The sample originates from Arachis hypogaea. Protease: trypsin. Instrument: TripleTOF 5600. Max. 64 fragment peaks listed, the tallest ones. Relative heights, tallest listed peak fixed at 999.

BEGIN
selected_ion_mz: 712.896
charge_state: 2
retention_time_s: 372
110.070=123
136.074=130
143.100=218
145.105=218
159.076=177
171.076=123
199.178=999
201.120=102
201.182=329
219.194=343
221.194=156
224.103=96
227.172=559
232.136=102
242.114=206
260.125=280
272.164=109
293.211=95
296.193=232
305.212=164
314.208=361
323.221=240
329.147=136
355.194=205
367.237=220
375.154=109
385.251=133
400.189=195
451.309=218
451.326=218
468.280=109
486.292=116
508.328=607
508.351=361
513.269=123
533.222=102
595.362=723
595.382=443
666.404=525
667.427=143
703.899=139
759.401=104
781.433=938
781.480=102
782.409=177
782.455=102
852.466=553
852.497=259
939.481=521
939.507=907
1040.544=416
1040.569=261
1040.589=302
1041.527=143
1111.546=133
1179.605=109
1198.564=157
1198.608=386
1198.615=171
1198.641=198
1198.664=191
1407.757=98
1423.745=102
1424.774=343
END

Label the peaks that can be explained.
451.326,y1
595.362,y3
666.404,y4
781.433,y5
852.466,y6
939.507,y7
1040.544,y8
1198.615,y10
227.172,b2
314.208,b3
385.251,b4
486.292,b5
759.401,b8
296.193,b3-H2O
367.237,b4-H2O
468.280,b5-H2O
199.178,a2
703.899,p-H2O^2
159.076,int SA
242.114,int SAT-H2O
260.125,int SAT
305.212,tag ion

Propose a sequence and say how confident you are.
1) LISATSADASGK[iTRAQ8plex] (secure, 99%)

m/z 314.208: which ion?
The signal at m/z 314.208 is annotated b3: the first 3 residues (LIS), charge 1+.

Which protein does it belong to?
Lipoxygenase (Ahy_B09g095845, A0A444XH89), residues 72 to 83 (other genes whose proteins hold it: 1).

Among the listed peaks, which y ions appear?
y1, y3, y4, y5, y6, y7, y8 and y10.